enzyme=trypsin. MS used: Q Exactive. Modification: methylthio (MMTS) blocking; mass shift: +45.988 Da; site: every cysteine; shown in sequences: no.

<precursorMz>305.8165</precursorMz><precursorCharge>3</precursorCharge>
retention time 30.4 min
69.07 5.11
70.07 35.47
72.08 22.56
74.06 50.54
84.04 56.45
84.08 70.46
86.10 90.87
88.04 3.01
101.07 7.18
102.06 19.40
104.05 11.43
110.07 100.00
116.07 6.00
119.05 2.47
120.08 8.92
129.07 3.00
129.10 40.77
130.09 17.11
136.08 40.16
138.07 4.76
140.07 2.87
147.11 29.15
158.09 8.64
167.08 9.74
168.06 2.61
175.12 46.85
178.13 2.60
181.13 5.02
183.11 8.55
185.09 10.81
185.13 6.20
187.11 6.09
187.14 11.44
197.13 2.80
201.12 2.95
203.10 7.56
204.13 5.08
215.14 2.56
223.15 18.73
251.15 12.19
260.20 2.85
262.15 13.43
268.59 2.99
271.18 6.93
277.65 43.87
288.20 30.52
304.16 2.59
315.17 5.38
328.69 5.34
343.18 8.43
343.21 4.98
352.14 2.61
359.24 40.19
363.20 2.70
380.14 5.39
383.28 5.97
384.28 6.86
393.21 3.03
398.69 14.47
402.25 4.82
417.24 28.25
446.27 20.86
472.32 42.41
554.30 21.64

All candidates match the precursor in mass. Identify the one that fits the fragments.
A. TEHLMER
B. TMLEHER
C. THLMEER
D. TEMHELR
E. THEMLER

Result: D, TEMHELR.

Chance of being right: 0.99
Assignments: 74.06 -> a1+; 84.04 -> E-H2O immonium; 86.10 -> L/I immonium; 102.06 -> E immonium; 104.05 -> M immonium; 110.07 -> H immonium; 158.09 -> y1-NH3+; 175.12 -> y1+; 203.10 -> a2+; 271.18 -> y2-NH3+; 277.65 -> y4++; 288.20 -> y2+; 343.18 -> y5++; 398.69 -> y6-H2O++; 417.24 -> y3+; 554.30 -> y4+